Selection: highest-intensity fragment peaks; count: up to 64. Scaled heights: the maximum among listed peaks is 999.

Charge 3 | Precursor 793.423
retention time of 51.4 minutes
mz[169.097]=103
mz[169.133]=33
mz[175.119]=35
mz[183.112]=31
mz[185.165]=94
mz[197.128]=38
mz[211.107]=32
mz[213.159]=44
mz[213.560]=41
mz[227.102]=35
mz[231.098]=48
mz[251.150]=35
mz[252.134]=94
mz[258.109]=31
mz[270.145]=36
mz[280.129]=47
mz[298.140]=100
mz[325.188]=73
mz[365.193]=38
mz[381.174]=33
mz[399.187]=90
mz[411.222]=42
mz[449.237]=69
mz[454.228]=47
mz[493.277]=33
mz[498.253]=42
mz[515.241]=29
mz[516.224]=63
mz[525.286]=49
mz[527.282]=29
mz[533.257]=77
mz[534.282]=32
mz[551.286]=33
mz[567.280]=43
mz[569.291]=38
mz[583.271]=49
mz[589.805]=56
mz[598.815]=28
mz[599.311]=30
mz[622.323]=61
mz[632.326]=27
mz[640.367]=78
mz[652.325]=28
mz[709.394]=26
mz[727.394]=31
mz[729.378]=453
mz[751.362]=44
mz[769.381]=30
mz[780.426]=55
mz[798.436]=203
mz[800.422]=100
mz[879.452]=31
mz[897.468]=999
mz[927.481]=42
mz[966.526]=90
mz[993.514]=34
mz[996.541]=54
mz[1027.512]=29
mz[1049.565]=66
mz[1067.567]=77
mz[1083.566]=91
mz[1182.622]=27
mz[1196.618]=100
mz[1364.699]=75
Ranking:
#1 KTPEAISAPATEVSVPAPVQEEK (secure, 99%)
Mods: none; Monoisotopic mass: 2377.2377 Da; Matched intensity: 85%; Cleavages seen: 14 of 22; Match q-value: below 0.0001; Source protein: FHA domain-containing protein (DPMN_065973, A0A9D3YWY0); Location: 1414-1436; Measured neutral mass: 2377.247 Da
Ion assignments:
int. AP: 169.097
int. VP-CO: 169.133
int. VP: 197.128
int. PE: 227.102
int. TE: 231.098
int. PAT-H2O: 252.134
int. QE: 258.109
int. PAT: 270.145
int. PEA-H2O: 280.129
int. PEA: 298.140
int. PVQ: 325.188
y6^2+: 365.193
int. TPEA: 399.187
int. PEAI: 411.222
y8^2+: 449.237
int. PVQE: 454.228
int. PAPVQ: 493.277
int. PEAIS: 498.253
y4-H2O: 515.241
y4-NH3: 516.224
b11-H2O^2+: 525.286
b5: 527.282
y4: 533.257
int. PEAISA: 569.291
int. PVQEE: 583.271
b12-H2O^2+: 589.805
b12^2+: 598.815
int. PAPVQE: 622.323
y5: 632.326
b6: 640.367
b7-H2O: 709.394
b7: 727.394
y6: 729.378
b8-H2O: 780.426
b8: 798.436
y7: 800.422
y8-H2O: 879.452
y8: 897.468
b10: 966.526
y9: 996.541
b11-H2O: 1049.565
b11: 1067.567
y10: 1083.566
b12: 1196.618
b14-H2O: 1364.699

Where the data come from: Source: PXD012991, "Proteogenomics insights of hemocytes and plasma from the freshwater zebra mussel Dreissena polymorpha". The sample material stems from Dreissena polymorpha. Proteolysis: trypsin. Recorded on Q Exactive.